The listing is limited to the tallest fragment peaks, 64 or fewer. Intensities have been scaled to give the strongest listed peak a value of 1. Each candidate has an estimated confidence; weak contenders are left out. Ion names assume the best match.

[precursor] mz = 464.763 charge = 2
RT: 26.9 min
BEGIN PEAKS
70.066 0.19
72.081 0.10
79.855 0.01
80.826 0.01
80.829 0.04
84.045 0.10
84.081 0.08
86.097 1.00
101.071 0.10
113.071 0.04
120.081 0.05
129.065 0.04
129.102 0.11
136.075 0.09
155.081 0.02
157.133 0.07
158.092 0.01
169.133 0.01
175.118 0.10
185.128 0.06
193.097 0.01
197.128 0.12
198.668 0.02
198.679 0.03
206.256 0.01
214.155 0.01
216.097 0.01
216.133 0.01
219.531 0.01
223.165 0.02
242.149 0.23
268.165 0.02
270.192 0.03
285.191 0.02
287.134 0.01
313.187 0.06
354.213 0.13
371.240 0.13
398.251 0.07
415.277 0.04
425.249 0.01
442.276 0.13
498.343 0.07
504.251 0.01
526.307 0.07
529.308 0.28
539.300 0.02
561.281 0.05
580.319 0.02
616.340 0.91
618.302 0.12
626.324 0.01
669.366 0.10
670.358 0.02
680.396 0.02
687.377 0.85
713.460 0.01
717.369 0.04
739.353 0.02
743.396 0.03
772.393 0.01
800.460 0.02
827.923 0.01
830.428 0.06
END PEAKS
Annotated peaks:
- y1 +R, 175.118
- y3 +PV, 371.240
- y4 +A, 442.276
- y5 +S, 529.308
- y6 +S, 616.340
- y7 +A, 687.377
- y8 +L, 800.460
- b2 +GA, 129.065
- b3 +L, 242.149
- b4 +A, 313.187
- y1-NH3, 158.092
- y3-NH3, 354.213
- y4-NH3, 425.249
- y7-H2O, 669.366
- a2, 101.071
- a3, 214.155
- a4, 285.191
- internal AL-CO, 157.133
- internal PV-CO, 169.133
- internal AL, 185.128
- internal PV, 197.128
- internal APV, 268.165
- P immonium, 70.066
- V immonium, 72.081
- L/I immonium, 86.097
Peptide: GALASSAPVR (99%)
Molecular formula: C39H69N13O13
Monoisotopic mass: 927.5138 Da
Matched intensity: 77%
Protein: Family S28 unassigned peptidase (S28 family) (G4VRT6)
Position in protein: 175-184
Taxon: Schistosoma mansoni
Measured neutral mass: 927.511 Da
Order not shown by the fragments: G1-A2, P8-V9

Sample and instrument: This one is from Schistosoma mansoni. Conditions of this sample: material: esophageal fragment of adult worm; time: adult, 45 days after mouse infection. The digestion used trypsin. Instrument of acquisition: Q Exactive HF.